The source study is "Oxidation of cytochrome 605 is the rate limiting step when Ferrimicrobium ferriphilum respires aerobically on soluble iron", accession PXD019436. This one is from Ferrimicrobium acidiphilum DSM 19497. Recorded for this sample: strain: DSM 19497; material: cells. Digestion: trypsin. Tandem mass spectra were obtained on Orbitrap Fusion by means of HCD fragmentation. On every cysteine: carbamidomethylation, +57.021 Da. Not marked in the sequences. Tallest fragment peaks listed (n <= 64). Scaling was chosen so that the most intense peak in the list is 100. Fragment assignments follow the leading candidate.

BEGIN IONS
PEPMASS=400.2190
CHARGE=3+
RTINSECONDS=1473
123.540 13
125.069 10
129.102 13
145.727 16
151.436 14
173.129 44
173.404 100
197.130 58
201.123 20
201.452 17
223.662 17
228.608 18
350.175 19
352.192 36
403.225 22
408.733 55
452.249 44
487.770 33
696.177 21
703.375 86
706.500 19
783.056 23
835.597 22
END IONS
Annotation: 173.129 SI-CO internal | 197.130 a2 | 201.123 SI internal | 352.192 y6^2+ | 403.225 y3 | 408.733 y7^2+ | 452.249 y8^2+ | 487.770 y9^2+ | 703.375 y6
Rank 1: (pyro)-QIASIGDKLDR
Estimated confidence: 99%
Modified residues: cyclisation to pyroglutamate on the N-terminus; Molecular formula: C51H87N15O18; Monoisotopic mass: 1197.6354 Da; Intensity explained: 55%; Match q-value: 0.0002; Species: Ferrimicrobium acidiphilum; Neutral mass: 1197.635 Da